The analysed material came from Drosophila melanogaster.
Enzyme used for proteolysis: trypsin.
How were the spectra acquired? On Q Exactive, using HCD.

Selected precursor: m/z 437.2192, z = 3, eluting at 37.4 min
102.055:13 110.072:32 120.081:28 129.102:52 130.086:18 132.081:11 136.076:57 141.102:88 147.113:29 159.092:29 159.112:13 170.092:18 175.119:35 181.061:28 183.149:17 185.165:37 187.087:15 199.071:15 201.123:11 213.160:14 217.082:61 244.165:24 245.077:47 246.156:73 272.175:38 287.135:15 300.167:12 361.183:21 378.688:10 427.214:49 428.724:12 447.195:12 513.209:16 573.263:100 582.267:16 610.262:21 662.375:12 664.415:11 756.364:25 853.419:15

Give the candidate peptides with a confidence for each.
DEVLPPDHYPK
Confidence in the match: high

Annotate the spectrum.
102.055 is E immonium | 110.072 is H immonium | 129.102 is y1-H2O | 130.086 is y1-NH3 | 136.076 is Y immonium | 147.113 is y1 | 185.165 is int. VL-CO | 213.160 is int. VL | 217.082 is a2 | 244.165 is y2 | 245.077 is b2 | 378.688 is y6 2+ | 427.214 is y7 2+ | 447.195 is int. PPDH | 513.209 is int. PDHY | 573.263 is b10-H2O 2+ | 582.267 is b10 2+ | 610.262 is int. PPDHY | 756.364 is y6 | 853.419 is y7

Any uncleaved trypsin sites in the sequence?
Missed cleavages: none.

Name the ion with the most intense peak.
m/z 573.263 = b10-H2O 2+; the first 10 residues (DEVLPPDHYP), charge 2+ after loss of water.

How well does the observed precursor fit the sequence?
A theoretical m/z of 437.2189 puts the error at +0.6 ppm.

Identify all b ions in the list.
b2 and b10.